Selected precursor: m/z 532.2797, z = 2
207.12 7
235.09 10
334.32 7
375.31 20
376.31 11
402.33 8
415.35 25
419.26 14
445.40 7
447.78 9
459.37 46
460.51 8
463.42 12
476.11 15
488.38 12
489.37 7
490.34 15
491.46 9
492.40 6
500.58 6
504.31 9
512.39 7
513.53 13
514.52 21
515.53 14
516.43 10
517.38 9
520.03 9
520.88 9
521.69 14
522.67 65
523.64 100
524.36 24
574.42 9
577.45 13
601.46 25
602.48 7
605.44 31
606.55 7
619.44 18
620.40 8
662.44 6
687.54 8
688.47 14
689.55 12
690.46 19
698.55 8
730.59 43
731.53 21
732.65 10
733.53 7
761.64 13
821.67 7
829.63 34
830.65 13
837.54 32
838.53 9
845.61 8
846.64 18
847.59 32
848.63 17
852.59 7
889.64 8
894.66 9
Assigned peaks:
mz,ion
402.33,y3+
459.37,y4+
601.46,y6+
730.59,y7+
829.63,y8+
415.35,y8++
235.09,b2+
334.32,b3+
463.42,b4+
605.44,b6+
662.44,b7+
761.64,b8+
889.64,b9+
512.39,y5-H2O+
445.40,b4-H2O+
207.12,a2+
577.45,a6+
523.64,parent-H2O++
460.51,y4+ 13C
602.48,y6+ 13C
606.55,b6+ 13C
731.53,y7+ 13C
830.65,y8+ 13C
Likeliest peptide: SFVEAAGVQR - confident
PTMs: none
Error: -0.9 ppm
Explained intensity: 44%
Bond coverage: 7 of 9
Neutral mass: 1062.545 Da

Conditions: Taxon: Selaginella moellendorffii. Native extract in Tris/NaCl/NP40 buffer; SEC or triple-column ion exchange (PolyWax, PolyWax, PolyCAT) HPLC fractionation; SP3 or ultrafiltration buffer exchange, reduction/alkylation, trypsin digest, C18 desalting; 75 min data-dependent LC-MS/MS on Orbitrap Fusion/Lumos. Recorded for this sample: run type: fraction series; material: green tissue; extract: native protein extract, size exclusion chromatography; fraction: SEC fraction 05. The digestion used trypsin. These spectra were measured on Orbitrap Fusion Lumos. Low-resolution MS/MS; allow 0.5 m/z on fragment masses.